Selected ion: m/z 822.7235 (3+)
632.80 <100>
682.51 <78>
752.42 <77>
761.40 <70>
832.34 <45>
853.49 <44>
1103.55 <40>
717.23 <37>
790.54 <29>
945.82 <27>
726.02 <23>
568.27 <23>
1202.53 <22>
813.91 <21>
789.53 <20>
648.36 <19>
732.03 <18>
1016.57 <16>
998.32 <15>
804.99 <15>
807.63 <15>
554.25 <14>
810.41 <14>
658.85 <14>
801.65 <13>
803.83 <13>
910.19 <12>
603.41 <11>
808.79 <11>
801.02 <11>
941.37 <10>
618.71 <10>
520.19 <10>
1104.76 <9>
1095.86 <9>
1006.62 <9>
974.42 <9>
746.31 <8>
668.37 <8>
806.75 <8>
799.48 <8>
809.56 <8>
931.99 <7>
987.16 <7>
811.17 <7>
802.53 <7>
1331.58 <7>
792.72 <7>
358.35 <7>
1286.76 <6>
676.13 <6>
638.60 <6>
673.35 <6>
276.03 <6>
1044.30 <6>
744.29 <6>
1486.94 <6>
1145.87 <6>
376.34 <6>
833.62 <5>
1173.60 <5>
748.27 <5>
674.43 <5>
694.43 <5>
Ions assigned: 520.19 = y4 | 648.36 = y5 | 761.40 = y6 | 832.34 = y7 | 1016.57 = y9 | 1103.55 = y10 | 1202.53 = y11 | 1331.58 = y12 | 810.41 = b4 | 941.37 = b5 | 998.32 = b6 | 568.27 = b7^2+ | 632.80 = b8^2+ | 682.51 = b9^2+ | 853.49 = b13^2+ | 910.19 = b14^2+ | 974.42 = b15^2+ | 1095.86 = b17^2+ | 744.29 = y6-NH3 | 673.35 = b9-H2O^2+ | 752.42 = b11-H2O^2+ | 717.23 = b10-H2O^2+ or b10-NH3^2+ | 726.02 = b10^2+ or y13-H2O^2+
Best candidate: [TMT6plex]-YC[Carbamidomethyl]QEMGHEVSALALQDETR, confident
PTMs: a TMT 6/10/11-plex tag on the N-terminus and carbamidomethylation on C2
Elemental formula: C100[13C]4H165N28[15N]O36S2
Precursor mass error: -1.3 ppm
Matched intensity: 62%
Protein match: SIR4-interacting protein SIF2 (SIF2, P38262)
Protein positions: 15-33
Organism: Saccharomyces cerevisiae
Observed mass: 2465.149 Da

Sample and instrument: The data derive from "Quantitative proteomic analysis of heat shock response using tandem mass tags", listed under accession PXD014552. The sample derives from Saccharomyces cerevisiae. Recorded for this sample: run type: fraction series; method: TMT 2-plex, multinotch SPS-MS3, Orbitrap Fusion; fraction: super-fraction 6. Expect fragment mass errors of up to 0.5 m/z.